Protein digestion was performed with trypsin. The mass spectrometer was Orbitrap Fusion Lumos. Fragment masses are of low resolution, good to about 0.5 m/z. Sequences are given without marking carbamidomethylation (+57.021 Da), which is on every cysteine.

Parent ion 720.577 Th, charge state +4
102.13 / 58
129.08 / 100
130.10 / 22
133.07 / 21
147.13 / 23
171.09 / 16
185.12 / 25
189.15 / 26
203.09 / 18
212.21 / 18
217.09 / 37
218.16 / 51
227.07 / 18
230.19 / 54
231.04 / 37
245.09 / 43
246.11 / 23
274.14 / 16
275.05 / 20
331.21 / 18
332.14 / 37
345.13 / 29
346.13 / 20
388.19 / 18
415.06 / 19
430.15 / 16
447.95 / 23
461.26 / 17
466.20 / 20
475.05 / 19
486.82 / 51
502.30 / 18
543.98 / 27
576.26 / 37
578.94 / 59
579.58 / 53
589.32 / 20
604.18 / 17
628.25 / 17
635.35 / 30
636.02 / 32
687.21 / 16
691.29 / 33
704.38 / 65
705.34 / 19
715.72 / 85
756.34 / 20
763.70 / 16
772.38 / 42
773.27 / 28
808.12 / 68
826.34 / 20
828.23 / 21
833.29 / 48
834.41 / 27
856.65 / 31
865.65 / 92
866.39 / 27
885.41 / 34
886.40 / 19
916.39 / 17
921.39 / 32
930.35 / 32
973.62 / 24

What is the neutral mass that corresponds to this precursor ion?
A neutral mass of 2878.279 Da follows from (m/z − 1.00728) × 4.

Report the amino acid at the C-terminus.
Lysine, K.

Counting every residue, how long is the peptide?
The peptide has 26 residues.

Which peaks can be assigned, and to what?
- 129.08: y1-H2O
- 147.13: y1
- 218.16: y2
- 230.19: b2
- 331.21: b3
- 430.15: y4-H2O
- 486.82: y9++
- 576.26: y5
- 578.94: y11++
- 589.32: b5
- 635.35: y12++
- 687.21: b6-NH3
- 691.29: y6
- 704.38: b6
- 705.34: b6 iso1
- 772.38: y14++
- 808.12: y15++
- 833.29: b7
- 834.41: b7 iso1
- 865.65: y16++
- 885.41: y8
- 886.40: y8 iso1
- 916.39: b8-H2O
- 930.35: y17++
- 973.62: y18++

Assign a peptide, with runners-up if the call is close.
  TKTEEDETSEDANCLALSGHDKTEAK, 99%